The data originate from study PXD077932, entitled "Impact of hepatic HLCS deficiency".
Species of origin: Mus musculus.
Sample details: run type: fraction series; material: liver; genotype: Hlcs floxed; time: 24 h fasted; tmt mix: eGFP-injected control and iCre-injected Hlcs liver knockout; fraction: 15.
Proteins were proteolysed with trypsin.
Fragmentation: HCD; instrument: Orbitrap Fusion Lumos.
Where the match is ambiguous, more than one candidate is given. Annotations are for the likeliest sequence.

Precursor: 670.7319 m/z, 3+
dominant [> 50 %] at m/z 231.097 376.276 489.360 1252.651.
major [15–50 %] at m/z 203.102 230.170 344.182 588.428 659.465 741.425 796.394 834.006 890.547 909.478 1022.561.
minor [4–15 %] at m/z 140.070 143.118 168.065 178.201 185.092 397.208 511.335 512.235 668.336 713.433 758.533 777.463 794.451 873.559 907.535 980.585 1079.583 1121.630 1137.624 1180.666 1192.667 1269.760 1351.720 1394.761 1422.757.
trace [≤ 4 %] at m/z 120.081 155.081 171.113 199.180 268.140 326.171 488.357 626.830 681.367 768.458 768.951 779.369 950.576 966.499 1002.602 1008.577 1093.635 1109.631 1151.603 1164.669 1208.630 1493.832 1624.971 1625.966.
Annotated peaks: 376.276 is y1, 489.360 is y2, 588.428 is y3, 659.465 is y4, 758.533 is y5, 873.559 is y6, 1002.602 is y7, 1269.760 is y10, 713.433 is y11(2+), 777.463 is y12(2+), 834.006 is y13(2+), 890.547 is y14(2+), 231.097 is b2, 344.182 is b3, 741.425 is b6, 1008.577 is b9, 1137.624 is b10, 1252.651 is b11, 626.830 is b11(2+), 1351.720 is b12, 1422.757 is b13, 768.458 is y12-H2O(2+), 768.951 is y12-NH3(2+), 326.171 is b3-H2O, 203.102 is a2, 980.585 is a9, 1109.631 is a10, 1394.761 is a13, 143.118 is int(GI-CO), 155.081 is int(PG), 171.113 is int(GI), 397.208 is int(PGIE), 511.335 is int(LLQR), 512.235 is int(PGIED), 230.170 is whole tag
Leading candidate: TELLQRPGIEDVAVLK[TMT6plex] - 99%
Mods: a TMT 6/10/11-plex tag on K16
Formula: C87[13C]4H157N22[15N]O27
Theoretical neutral mass: 2009.1724 Da
Precursor error: +0.7 ppm
Intensity explained: 75%
Backbone bonds with an ion: 12 of 15
Observed mass: 2009.174 Da